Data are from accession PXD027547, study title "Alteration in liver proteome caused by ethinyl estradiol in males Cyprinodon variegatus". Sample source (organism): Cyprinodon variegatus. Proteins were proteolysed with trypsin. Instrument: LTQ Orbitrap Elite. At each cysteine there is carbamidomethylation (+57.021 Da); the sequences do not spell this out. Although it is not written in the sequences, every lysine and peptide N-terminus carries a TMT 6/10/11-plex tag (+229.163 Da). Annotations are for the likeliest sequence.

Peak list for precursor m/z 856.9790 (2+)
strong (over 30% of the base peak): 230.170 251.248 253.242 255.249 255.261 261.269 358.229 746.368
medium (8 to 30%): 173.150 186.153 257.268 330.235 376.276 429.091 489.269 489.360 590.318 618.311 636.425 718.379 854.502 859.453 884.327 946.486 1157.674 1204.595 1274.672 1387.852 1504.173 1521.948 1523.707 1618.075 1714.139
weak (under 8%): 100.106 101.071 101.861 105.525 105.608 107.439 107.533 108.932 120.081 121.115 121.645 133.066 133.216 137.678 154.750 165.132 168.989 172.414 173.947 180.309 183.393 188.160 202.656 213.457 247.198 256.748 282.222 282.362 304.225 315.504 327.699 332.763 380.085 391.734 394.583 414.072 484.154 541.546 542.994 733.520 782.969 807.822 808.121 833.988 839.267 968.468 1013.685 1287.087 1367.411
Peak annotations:
376.276  y(1)+ +K
489.360  y(2)+ +L
636.425  y(3)+ +F
854.502  y(5)+ +SM
358.229  b(1)+ +Q
489.269  b(2)+ +M
618.311  b(3)+ +E
746.368  b(4)+ +Q
859.453  b(5)+ +I
946.486  b(6)+ +S
330.235  a(1)+
590.318  a(3)+
718.379  a(4)+
101.071  imm Q
120.081  imm F
230.170  tag ion
Putative peptide: QMEQISMFLK, 99%
PTMs: only the fixed ones | Chemical formula: C71[13C]8H131N15[15N]2O20S2 | Error: +1.6 ppm | Share of listed intensity explained: 32% | Protein: Transgelin (A0A3Q2DJT9) | Position in protein: 88-97 | Taxon: Cyprinodon variegatus | Stretches of unproven order: none